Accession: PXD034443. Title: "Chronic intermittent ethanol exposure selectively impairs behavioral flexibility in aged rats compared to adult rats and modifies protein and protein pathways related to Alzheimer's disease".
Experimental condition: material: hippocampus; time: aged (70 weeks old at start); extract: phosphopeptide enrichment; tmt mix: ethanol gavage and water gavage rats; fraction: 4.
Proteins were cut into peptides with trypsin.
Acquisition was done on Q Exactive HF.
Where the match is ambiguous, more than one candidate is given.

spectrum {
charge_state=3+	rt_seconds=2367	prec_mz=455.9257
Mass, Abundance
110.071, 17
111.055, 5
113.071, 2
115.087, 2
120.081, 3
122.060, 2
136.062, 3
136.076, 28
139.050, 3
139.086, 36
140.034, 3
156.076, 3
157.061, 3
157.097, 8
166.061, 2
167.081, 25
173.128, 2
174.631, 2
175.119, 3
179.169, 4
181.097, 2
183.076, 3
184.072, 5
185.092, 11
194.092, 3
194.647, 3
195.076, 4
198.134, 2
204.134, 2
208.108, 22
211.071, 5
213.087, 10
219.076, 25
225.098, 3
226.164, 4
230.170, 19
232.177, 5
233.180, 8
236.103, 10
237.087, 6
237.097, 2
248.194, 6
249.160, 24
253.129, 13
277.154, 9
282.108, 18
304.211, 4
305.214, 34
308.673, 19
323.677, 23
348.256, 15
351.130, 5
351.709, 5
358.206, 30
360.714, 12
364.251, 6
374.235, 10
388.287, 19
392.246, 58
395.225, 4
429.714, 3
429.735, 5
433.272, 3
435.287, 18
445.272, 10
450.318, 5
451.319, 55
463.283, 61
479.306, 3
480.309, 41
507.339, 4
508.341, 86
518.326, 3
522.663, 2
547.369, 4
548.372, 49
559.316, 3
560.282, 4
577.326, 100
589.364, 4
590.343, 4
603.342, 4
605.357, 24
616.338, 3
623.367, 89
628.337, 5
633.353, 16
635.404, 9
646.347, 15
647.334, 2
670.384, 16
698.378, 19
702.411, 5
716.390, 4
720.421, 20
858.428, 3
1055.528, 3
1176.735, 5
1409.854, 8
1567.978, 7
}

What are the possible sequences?
[TMTpro]-SANS[Dehydrated]PDGK[TMTpro]
Probability correct: 0.90
Not ruled out: none close

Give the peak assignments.
b3 at 577.326, y3 at 623.367, y2 at 508.341, b2 at 463.283, b1 at 392.246, y1 at 451.319, int S[Dehydrated]P-CO at 139.086, intact tag at 305.214, int S[Dehydrated]P at 167.081, y3-H2O at 605.357, y4 at 720.421, a2 at 435.287, int S[Dehydrated]PD at 282.108, b4 at 646.347, y4++ at 360.714, int PD-CO at 185.092, int PD at 213.087, b2-H2O at 445.272, a1 at 364.251, b4-H2O at 628.337, int NS[Dehydrated] at 184.072, y4-H2O++ at 351.709, y4-H2O at 702.411, y1++ at 226.164, y5++ at 395.225, int NS[Dehydrated]-CO at 156.076, b3-H2O at 559.316, b6 at 858.428, int NS[Dehydrated]-H2O at 166.061

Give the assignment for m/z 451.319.
The peak at m/z 451.319 is y1: the last residue (K), charge 1+.

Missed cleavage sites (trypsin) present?
Zero.

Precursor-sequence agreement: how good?
Error in ppm: +0.5 (calculated m/z 455.9255).

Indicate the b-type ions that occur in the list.
b1, b2, b3, b4 and b6.